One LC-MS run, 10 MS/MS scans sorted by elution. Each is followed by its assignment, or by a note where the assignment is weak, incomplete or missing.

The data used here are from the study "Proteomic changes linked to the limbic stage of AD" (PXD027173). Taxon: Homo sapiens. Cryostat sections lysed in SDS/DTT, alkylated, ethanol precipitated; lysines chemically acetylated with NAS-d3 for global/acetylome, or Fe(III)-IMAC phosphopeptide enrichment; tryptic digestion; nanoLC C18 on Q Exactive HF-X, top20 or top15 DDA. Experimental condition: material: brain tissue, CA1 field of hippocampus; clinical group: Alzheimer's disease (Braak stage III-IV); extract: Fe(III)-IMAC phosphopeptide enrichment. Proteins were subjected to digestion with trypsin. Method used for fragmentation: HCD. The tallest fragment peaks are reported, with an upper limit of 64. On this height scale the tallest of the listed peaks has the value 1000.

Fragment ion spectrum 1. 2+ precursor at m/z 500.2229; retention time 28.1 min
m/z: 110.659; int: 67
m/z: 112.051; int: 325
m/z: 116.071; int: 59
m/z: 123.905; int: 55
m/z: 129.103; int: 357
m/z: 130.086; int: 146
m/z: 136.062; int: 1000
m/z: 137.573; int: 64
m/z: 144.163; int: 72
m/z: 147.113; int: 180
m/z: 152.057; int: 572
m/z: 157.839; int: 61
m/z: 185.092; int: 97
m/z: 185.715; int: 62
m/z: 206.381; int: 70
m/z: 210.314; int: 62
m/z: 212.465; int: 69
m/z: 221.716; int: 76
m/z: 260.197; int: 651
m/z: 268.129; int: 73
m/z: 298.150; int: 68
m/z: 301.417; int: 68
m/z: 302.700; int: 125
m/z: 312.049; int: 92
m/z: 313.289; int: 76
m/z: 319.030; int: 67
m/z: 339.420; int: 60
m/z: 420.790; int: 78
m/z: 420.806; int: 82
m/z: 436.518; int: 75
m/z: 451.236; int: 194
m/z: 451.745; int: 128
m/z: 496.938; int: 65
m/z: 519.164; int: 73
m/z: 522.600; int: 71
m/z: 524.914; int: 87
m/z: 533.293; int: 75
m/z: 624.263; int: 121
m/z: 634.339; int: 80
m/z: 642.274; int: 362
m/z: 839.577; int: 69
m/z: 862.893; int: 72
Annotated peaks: y1+ at 147.113; y2+ at 260.197; y5+ at 533.293; y6+ at 634.339; y1-H2O+ at 129.103; y1-NH3+ at 130.086; b3-H3PO4+ at 268.129; b7-H3PO4+ at 642.274; p-H3PO4++ at 451.236
Sequences that fit: {"S(+79.97)PTTSADLK": 0.60, "SPT(+79.97)TSADLK": 0.35}
Too few site-determining ions to place the modification firmly.
Protein's organism: Homo sapiens
Neutral mass: 998.431 Da

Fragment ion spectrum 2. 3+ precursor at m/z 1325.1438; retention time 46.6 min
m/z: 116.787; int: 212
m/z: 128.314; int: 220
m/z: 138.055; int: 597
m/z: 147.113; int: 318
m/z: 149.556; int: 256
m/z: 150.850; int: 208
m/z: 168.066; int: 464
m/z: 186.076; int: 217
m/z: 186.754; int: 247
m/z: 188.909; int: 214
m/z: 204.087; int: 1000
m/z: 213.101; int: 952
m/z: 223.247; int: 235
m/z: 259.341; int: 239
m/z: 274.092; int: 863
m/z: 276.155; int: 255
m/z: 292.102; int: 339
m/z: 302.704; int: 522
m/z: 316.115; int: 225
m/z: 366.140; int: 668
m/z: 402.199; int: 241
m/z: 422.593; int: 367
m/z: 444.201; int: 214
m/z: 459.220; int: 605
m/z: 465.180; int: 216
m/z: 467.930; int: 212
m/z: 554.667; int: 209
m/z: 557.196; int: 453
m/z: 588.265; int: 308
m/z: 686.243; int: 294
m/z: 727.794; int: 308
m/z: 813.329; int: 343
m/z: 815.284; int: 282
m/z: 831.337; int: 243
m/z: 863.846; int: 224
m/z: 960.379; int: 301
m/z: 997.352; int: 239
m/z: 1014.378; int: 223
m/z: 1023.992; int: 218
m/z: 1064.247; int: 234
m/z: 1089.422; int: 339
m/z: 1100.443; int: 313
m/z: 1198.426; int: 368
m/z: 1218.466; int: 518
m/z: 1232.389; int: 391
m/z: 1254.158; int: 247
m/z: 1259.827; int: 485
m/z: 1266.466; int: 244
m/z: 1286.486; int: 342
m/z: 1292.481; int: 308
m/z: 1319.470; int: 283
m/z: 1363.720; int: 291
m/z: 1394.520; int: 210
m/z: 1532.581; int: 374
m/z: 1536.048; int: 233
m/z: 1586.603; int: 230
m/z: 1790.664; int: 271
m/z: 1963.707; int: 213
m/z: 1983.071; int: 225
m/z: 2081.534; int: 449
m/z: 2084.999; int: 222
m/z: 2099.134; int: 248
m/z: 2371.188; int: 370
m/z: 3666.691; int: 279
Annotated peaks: y1+ at 147.113; y2+ at 276.155; y5+ at 557.196; y6+ at 686.243; y7+ at 815.284; y9+ at 1014.378; b7+ at 831.337; b8+ at 960.379; b9+ at 1089.422; b10+ at 1218.466; b13+ at 1532.581; b15+ at 1790.664; y4-H3PO4+ at 402.199; y5-H3PO4+ at 459.220; y6-H3PO4+ at 588.265; y9-NH3+ at 997.352; y11-H3PO4+ at 1198.426; y14-H3PO4++ at 727.794; b7-H2O+ at 813.329; b22-H2O++ at 1266.466; b26-NH3++ at 1536.048; p-H3PO4+++ at 1292.481; p-NH3+++ at 1319.470; internal EEG at 316.115
Sequences that fit: {"EEEGEKEEEEGQEEEEEEDEGAKS(+79.97)DQAEEGGS(+79.97)EK": 0.90}
Calculated mass: 3972.4114 Da
Protein's organism: Homo sapiens
Neutral mass: 3972.410 Da

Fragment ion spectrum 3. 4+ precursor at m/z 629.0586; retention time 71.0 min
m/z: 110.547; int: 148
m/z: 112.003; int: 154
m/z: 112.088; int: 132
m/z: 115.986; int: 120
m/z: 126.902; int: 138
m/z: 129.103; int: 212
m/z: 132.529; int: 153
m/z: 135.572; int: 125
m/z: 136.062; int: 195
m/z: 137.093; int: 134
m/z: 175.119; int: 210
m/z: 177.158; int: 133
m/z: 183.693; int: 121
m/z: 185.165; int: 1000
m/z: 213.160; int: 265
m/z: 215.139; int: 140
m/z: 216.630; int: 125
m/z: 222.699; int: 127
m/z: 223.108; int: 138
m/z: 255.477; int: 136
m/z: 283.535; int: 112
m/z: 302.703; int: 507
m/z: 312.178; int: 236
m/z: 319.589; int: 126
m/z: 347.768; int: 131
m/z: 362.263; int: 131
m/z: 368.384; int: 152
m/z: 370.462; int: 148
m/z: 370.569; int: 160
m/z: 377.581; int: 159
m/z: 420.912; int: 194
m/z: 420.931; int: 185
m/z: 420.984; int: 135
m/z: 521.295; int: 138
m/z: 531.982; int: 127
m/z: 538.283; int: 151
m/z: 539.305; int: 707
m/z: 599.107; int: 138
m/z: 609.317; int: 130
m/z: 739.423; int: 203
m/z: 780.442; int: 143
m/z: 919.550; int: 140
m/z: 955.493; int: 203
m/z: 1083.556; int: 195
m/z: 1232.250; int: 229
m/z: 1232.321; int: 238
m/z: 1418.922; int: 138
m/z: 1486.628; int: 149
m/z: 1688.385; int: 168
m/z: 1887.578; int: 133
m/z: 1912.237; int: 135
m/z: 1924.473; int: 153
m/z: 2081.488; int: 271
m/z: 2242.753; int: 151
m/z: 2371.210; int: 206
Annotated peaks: y1+ at 175.119; y2+ at 312.178; y4+ at 539.305; y6+ at 739.423; y8+ at 955.493; y9+ at 1083.556; b2+ at 213.160; y4-H2O+ at 521.295; a2+ at 185.165; immonium R-NH3 at 112.088
Sequences that fit: {"VLATEDRS(+79.97)DHLIQTDTVNLHR": 0.55, "VLAT(+79.97)EDRSDHLIQTDTVNLHR": 0.30}
Too few site-determining ions to place the modification firmly.
Protein's organism: Homo sapiens
Neutral mass: 2512.205 Da

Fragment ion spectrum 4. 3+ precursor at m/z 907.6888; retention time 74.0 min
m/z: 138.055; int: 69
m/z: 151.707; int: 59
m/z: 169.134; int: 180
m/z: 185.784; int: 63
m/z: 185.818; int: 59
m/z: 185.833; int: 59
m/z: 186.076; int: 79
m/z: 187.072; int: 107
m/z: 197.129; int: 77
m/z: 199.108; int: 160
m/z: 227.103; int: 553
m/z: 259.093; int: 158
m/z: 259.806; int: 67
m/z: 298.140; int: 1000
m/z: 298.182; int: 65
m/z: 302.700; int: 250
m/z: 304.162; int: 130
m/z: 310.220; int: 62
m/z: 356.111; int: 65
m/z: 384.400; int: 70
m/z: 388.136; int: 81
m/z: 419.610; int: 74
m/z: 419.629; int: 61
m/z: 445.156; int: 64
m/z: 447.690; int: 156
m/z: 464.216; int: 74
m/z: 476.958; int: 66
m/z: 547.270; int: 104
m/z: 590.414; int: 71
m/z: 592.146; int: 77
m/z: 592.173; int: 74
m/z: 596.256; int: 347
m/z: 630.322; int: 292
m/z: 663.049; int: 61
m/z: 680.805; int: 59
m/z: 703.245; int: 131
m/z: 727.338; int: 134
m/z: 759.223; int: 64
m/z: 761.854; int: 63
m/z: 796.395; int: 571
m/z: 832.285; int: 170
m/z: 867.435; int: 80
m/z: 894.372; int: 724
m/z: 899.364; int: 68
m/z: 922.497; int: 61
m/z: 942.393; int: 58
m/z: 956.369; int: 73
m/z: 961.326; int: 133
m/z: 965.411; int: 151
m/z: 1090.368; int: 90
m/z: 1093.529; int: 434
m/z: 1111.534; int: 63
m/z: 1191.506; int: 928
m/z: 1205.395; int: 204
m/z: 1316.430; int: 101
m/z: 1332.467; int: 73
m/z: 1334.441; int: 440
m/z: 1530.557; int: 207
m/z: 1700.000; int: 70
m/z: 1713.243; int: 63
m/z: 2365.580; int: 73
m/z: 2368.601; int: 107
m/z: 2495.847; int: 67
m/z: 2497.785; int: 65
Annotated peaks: y2+ at 304.162; y5+ at 630.322; y7+ at 894.372; y7++ at 447.690; y8+ at 965.411; y10+ at 1191.506; y10++ at 596.256; b2+ at 187.072; b4+ at 445.156; b6+ at 703.245; b7+ at 832.285; b8+ at 961.326; b9+ at 1090.368; b10+ at 1205.395; b11+ at 1334.441; b13+ at 1530.557; y7-H3PO4+ at 796.395; y8-H3PO4+ at 867.435; y10-H3PO4+ at 1093.529; y10-H3PO4++ at 547.270; b11-H2O+ at 1316.430; internal PV-CO at 169.134; internal PV at 197.129; internal PT at 199.108; internal EP at 227.103; internal EE at 259.093; internal PEA at 298.140; internal EEE at 388.136
Sequences that fit: {"GEEEEEEEEDEPVPEAPS(+79.97)PTQER": 0.99}
Calculated mass: 2720.0498 Da
Protein's organism: Homo sapiens
Neutral mass: 2720.045 Da

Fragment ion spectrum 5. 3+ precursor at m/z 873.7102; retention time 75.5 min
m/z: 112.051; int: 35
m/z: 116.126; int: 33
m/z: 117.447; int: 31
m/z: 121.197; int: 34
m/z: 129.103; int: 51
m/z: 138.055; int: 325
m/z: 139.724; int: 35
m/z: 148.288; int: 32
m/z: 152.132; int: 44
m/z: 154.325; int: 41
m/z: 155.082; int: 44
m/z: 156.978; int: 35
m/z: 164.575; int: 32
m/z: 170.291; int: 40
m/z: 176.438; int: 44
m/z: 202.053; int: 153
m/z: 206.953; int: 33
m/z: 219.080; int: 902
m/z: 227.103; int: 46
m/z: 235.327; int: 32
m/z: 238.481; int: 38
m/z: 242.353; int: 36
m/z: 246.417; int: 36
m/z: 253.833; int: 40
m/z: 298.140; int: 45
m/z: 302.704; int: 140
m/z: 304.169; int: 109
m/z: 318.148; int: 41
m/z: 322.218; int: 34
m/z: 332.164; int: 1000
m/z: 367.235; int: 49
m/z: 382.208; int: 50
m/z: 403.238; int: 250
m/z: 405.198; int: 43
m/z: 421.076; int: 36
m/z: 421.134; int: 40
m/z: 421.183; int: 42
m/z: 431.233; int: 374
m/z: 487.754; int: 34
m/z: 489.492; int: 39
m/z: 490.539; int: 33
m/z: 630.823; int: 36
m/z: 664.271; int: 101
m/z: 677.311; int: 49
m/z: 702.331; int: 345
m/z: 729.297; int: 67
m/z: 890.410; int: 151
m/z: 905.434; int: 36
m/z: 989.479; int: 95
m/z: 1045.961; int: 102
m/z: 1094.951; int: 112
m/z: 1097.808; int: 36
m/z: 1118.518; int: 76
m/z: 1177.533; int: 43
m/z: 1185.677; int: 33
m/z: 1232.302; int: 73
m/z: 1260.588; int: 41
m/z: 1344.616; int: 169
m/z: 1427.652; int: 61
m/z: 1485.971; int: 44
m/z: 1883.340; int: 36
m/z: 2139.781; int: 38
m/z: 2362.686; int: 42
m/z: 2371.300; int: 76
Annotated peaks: y3+ at 405.198; y6+ at 702.331; y8+ at 890.410; y9+ at 989.479; y10+ at 1118.518; y12+ at 1344.616; y19++ at 1094.951; b2+ at 219.080; b3+ at 332.164; b4+ at 431.233; y1-H2O+ at 129.103; y13-H3PO4+ at 1427.652; y19-H3PO4++ at 1045.961; b2-CH4SO+ at 155.082; b4-CH4SO+ at 367.235; b11-H3PO4+ at 1177.533; a3+ at 304.169; a4+ at 403.238; internal PE at 227.103; internal PAE at 298.140; internal PSS(+79.97)PSK at 664.271
Sequences that fit: {"AM(+15.99)IVPSS(+79.97)PSKT(+79.97)PEEVSTPAEEEK": 0.45, "AM(+15.99)IVPS(+79.97)S(+79.97)PSKTPEEVSTPAEEEK": 0.15, "AM(+15.99)IVPSS(+79.97)PS(+79.97)KTPEEVSTPAEEEK": 0.15, "AM(+15.99)IVPS(+79.97)SPSKT(+79.97)PEEVSTPAEEEK": 0.10}
Too few site-determining ions to place the modification firmly.
Neutral mass: 2618.109 Da

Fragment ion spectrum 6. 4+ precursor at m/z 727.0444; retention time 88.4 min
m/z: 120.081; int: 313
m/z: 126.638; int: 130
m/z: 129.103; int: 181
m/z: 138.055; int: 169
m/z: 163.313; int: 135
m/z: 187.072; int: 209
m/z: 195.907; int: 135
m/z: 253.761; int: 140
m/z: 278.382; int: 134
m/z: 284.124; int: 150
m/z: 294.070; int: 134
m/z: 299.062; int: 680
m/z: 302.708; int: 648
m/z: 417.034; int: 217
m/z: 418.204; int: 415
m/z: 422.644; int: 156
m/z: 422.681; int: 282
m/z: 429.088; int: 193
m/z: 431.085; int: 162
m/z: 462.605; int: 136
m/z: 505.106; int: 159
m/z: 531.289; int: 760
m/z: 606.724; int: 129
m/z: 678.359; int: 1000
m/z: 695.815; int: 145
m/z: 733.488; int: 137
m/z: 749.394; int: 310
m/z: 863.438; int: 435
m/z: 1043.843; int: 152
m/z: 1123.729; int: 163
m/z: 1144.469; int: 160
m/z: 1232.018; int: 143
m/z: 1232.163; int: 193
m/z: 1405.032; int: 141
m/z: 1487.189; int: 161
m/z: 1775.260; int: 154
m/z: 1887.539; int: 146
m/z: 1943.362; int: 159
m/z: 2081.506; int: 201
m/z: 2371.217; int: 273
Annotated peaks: y3+ at 418.204; y4+ at 531.289; y5+ at 678.359; y6+ at 749.394; y7+ at 863.438; b2+ at 187.072; internal EPG at 284.124; immonium F at 120.081
Sequences that fit: {"GEDS(+79.97)S(+79.97)EEKHLEEPGETQNAFLNER": 0.55, "GEDS(+79.97)SEEKHLEEPGET(+79.97)QNAFLNER": 0.15, "GEDSS(+79.97)EEKHLEEPGET(+79.97)QNAFLNER": 0.15}
Too few site-determining ions to place the modification firmly.
Protein's organism: Homo sapiens
Neutral mass: 2904.148 Da

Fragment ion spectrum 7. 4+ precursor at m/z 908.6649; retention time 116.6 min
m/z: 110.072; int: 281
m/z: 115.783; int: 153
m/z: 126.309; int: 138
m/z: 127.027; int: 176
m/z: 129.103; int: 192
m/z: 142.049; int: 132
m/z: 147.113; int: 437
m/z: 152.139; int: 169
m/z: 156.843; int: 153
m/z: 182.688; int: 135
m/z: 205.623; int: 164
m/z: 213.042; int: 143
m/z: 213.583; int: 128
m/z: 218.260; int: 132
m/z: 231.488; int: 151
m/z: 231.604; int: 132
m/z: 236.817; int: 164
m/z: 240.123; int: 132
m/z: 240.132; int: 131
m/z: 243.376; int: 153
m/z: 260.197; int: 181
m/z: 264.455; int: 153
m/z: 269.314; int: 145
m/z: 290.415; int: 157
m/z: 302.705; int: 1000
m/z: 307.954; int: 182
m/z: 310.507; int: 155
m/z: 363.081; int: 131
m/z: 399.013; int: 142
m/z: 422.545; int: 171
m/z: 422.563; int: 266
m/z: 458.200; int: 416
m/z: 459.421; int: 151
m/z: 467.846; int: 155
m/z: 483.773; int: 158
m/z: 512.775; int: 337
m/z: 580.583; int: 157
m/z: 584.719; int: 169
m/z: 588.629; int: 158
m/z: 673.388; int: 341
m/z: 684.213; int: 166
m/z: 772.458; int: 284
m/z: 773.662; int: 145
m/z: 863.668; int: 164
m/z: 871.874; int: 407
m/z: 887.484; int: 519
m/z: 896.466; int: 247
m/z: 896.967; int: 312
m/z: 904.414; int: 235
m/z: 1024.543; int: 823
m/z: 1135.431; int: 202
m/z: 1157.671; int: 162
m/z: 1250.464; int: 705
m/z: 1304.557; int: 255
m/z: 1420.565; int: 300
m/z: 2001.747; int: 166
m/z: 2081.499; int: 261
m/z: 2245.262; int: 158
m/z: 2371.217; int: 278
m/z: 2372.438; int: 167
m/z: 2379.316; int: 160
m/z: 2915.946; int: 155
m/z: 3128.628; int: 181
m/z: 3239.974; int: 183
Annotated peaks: y1+ at 147.113; y2+ at 260.197; y7+ at 673.388; y8+ at 772.458; y9+ at 887.484; y10+ at 1024.543; y10++ at 512.775; y17++ at 896.466; b4+ at 458.200; b11+ at 1135.431; b12+ at 1250.464; b14+ at 1420.565; b24++ at 1304.557; y1-H2O+ at 129.103; b17-H3PO4++ at 871.874; p-NH3++++ at 904.414; immonium H at 110.072; y17++ isotope at 896.967
Sequences that fit: {"RGEDAGMSSEDDGLPRS(+79.97)PPEMSLLHDVGPGTTIK": 0.90}
Calculated mass: 3630.6331 Da
Protein's organism: Homo sapiens
Neutral mass: 3630.630 Da

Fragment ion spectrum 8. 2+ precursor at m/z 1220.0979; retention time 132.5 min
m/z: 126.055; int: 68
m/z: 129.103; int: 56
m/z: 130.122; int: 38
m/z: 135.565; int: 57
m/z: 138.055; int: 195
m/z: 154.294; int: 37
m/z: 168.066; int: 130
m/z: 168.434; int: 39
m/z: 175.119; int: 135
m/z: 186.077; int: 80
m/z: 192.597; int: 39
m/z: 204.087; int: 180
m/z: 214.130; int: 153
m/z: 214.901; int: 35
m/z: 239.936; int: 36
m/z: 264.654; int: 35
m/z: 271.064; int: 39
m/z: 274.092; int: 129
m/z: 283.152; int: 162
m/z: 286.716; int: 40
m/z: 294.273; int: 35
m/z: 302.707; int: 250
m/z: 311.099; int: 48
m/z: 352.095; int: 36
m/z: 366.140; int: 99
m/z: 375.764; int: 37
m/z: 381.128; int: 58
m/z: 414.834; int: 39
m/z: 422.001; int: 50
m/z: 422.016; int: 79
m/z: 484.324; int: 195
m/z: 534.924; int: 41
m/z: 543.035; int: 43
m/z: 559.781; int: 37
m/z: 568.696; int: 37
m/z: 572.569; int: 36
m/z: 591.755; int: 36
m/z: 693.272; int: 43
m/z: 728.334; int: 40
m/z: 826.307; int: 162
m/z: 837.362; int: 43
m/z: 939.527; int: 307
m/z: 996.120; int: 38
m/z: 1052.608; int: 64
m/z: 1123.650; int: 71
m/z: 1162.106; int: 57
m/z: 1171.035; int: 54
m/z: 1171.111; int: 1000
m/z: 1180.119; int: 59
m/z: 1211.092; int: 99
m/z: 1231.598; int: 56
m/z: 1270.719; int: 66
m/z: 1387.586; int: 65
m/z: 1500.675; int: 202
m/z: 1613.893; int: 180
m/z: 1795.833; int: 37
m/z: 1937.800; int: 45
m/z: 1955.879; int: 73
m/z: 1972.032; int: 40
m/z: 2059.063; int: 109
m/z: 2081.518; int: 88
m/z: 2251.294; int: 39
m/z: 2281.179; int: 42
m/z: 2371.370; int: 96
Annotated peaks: y1+ at 175.119; y4+ at 484.324; y9+ at 939.527; y10+ at 1052.608; y11+ at 1123.650; y12+ at 1270.719; y15+ at 1613.893; y19+ at 1972.032; y20+ at 2059.063; b2+ at 214.130; b3+ at 381.128; b8+ at 826.307; b13+ at 1387.586; b14+ at 1500.675; b19+ at 1955.879; b3-H3PO4+ at 283.152; b7-H2O+ at 693.272; b8-H3PO4+ at 728.334; p-H3PO4++ at 1171.111; p-H2O++ at 1211.092
Sequences that fit: {"RGS(+79.97)SGSVDETLFALPAASEPVIR": 0.90}
Calculated mass: 2438.1843 Da
Protein's organism: Homo sapiens
Neutral mass: 2438.181 Da

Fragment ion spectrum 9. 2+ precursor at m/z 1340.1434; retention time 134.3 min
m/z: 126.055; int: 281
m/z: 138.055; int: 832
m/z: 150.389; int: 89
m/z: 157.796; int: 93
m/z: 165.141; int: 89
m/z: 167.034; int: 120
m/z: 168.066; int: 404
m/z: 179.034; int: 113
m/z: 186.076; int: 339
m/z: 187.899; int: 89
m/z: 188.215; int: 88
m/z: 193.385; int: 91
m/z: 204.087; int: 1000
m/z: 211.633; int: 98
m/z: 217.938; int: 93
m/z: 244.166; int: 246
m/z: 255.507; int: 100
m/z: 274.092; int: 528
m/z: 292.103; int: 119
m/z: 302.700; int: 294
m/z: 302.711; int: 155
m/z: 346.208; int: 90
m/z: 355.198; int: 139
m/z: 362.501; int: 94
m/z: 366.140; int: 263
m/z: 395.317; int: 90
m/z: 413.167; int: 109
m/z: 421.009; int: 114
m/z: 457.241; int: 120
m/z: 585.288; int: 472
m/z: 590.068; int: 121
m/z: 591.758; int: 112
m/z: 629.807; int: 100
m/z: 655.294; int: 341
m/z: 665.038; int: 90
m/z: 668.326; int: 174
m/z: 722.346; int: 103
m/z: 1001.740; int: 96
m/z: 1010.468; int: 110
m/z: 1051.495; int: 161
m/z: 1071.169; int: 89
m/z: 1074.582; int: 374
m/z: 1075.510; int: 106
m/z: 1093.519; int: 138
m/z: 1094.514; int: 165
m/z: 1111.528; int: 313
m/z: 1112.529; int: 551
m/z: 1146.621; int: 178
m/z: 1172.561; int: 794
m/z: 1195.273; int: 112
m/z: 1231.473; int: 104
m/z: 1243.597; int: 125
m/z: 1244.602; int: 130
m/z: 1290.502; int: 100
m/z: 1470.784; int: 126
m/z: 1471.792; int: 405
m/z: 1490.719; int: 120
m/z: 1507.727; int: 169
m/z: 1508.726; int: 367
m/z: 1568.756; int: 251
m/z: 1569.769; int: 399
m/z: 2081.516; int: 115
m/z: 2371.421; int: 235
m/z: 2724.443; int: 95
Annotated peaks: y2+ at 244.166; y5+ at 585.288; y9+ at 1075.510; y10+ at 1172.561; y11+ at 1243.597; y14+ at 1568.756; b5+ at 457.241; b11+ at 1111.528; b15+ at 1507.727; y3-H2O+ at 355.198; y6-H3PO4+ at 668.326; y10-H3PO4+ at 1074.582; y14-H3PO4+ at 1470.784; b8-H2O+ at 722.346; b11-H2O+ at 1093.519; internal PGEE at 413.167; internal PGEEEL at 655.294; b11-H2O+ isotope at 1094.514; y11+ isotope at 1244.602; y14+ isotope at 1569.769
Sequences that fit: {"GTGLQPGEEELPDIAPPLVT(+79.97)PDEPK": 0.90}
Calculated mass: 2678.2728 Da
Protein's organism: Homo sapiens
Neutral mass: 2678.272 Da

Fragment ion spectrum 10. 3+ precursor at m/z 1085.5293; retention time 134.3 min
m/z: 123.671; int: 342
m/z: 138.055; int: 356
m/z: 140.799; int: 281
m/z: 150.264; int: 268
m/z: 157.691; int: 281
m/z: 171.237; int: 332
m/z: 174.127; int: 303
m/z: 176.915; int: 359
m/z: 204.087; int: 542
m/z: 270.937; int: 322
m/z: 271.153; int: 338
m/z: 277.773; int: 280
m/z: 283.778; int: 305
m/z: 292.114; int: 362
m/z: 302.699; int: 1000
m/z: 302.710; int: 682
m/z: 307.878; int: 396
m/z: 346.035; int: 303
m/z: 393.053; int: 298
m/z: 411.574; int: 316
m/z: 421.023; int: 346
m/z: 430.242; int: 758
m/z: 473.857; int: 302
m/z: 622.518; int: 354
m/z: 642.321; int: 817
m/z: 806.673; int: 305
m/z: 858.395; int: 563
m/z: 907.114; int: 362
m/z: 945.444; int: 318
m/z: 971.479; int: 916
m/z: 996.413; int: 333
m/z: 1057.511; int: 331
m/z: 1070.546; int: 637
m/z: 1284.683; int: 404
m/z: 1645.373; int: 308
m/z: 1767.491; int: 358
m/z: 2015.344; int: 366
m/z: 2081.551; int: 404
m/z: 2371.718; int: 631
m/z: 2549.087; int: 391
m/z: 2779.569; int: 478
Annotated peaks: y4+ at 430.242; y6+ at 642.321; y8+ at 858.395; y9+ at 971.479; y10+ at 1070.546; y12+ at 1284.683; b2+ at 271.153; b9+ at 1057.511
Sequences that fit: {"NRPTSISWDGLDS(+79.97)GKLYTLVLTDPDAPSR": 0.40, "NRPTSISWDGLDSGKLY(+79.97)TLVLTDPDAPSR": 0.35, "NRPTS(+79.97)ISWDGLDSGKLYTLVLTDPDAPSR": 0.05, "NRPTSIS(+79.97)WDGLDSGKLYTLVLTDPDAPSR": 0.05}
Too few site-determining ions to place the modification firmly.
Protein's organism: Homo sapiens
Neutral mass: 3253.566 Da